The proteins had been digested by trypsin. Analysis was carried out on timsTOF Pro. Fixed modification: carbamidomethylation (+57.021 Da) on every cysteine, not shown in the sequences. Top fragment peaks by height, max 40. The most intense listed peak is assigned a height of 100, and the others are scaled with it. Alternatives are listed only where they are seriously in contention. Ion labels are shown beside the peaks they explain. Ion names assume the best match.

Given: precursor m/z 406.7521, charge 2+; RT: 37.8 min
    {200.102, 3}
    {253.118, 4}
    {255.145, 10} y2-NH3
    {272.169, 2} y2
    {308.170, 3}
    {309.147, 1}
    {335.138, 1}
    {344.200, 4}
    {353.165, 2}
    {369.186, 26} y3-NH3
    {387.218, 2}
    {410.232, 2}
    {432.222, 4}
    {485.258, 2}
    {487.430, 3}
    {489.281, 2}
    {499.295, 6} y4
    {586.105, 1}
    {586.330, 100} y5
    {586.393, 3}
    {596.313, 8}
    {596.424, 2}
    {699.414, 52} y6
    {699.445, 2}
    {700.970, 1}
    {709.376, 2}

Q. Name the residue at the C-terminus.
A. It is arginine (R).

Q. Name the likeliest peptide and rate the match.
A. ILSLNPR
Confidence: 99%
Also possible: none